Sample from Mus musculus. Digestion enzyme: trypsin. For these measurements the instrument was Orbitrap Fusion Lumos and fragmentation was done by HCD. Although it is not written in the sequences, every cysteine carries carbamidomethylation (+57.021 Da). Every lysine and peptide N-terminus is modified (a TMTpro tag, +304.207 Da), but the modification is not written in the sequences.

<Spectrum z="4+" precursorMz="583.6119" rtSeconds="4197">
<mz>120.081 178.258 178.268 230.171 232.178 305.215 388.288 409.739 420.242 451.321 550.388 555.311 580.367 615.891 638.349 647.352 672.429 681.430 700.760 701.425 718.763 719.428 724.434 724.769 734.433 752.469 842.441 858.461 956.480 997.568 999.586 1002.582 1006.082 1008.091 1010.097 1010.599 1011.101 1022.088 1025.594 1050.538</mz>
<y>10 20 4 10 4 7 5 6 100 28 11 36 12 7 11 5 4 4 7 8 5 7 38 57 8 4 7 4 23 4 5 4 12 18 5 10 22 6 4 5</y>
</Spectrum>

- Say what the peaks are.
  120.081 imm. F, 305.215 intact tag, 409.739 b4++, 420.242 b1, 451.321 y1, 580.367 y2, 615.891 y5++, 672.429 y6++, 858.461 b5-NH3

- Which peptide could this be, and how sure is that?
  DRLEGLLAFKEK (prob. 99%)

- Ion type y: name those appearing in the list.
  y1, y2, y5 and y6.

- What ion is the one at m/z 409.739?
  The ion observed at m/z 409.739 is b4++. It represents the first 4 residues (DRLE), charge 2+.

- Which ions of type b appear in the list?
  b1 and b4.